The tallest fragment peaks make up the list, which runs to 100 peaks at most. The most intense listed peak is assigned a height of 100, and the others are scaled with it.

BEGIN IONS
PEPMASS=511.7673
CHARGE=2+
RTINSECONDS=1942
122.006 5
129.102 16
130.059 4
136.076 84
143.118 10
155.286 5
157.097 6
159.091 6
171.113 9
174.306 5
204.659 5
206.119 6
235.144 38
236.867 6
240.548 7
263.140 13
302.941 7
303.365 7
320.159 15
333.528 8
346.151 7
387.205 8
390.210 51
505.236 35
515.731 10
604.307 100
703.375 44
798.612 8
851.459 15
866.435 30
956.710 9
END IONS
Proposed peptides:
1. GVYVVDASGR | 99%
Monoisotopic mass: 1021.5193 Da | Precursor error: +0.8 ppm | Backbone bonds with an ion: 5 of 9 | Protein: Efflux transporter periplasmic adaptor subunit (THSYN_02235, A0A2K8U2T6) | Observed mass: 1021.520 Da | Residues whose order the peaks leave open: G1-V2, A7-R10
Annotated peaks:
m/z 129.102: a2
m/z 136.076: imm. Y
m/z 157.097: b2
m/z 235.144: internal VY-CO
m/z 263.140: internal VY
m/z 320.159: b3
m/z 390.210: y4
m/z 505.236: y5
m/z 604.307: y6
m/z 703.375: y7
m/z 866.435: y8

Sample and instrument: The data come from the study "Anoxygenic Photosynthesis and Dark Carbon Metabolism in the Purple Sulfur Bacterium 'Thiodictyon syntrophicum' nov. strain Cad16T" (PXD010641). Taxon: Candidatus Thiodictyon syntrophicum str. Cad16. Experimental condition: strain: Cad16T; genome: GCA_002813775.1; material: cells from in situ dialysis bag culture; medium: autotrophic Pfennig's medium II; setting: Lake Cadagno chemocline, in situ. Digestion enzyme: trypsin. MS instrument: Q Exactive | fragmentation: HCD.